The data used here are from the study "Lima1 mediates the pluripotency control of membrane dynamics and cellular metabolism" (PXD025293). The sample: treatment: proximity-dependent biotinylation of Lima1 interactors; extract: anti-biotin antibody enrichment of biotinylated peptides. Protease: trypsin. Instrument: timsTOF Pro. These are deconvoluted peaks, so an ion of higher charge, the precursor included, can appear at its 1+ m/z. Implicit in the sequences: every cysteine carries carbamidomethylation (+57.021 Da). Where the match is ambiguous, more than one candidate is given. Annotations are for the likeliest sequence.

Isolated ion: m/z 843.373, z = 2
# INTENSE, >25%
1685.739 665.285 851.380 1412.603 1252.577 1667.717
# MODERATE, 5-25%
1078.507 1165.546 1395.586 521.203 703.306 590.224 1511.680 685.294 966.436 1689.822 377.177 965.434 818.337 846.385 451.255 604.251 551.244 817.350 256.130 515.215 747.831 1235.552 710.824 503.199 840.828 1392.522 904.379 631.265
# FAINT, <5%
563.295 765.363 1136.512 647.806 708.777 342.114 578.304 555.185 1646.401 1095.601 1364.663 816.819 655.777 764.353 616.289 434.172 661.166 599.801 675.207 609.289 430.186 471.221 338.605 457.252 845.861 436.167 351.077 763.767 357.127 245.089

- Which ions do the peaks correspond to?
  m/z 377.177: y3 +DSR
m/z 551.244: y5 +SS
m/z 665.285: y6 +N
m/z 764.353: y7 +V
m/z 851.380: y8 +S
m/z 965.434: y9 +N
m/z 1078.507: y10 +L
m/z 1165.546: y11 +S
m/z 1252.577: y12 +S
m/z 1412.603: y13 +C
m/z 1511.680: y14 +V
m/z 434.172: b4
m/z 521.203: b5 +S
m/z 1235.552: y12-NH3
m/z 1395.586: y13-NH3
m/z 747.831: y14-NH3 2+
m/z 256.130: b3-H2O
m/z 503.199: b5-H2O
m/z 590.224: b6-H2O
m/z 703.306: b7-H2O
m/z 817.350: b8-H2O
m/z 818.337: b8-NH3
m/z 904.379: b9-H2O
m/z 1685.739: precursor
m/z 966.436: y9 isotope

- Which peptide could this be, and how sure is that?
  SSVCSSLNSVNSSDSR
Posterior probability: 99%
Other possibilities: none found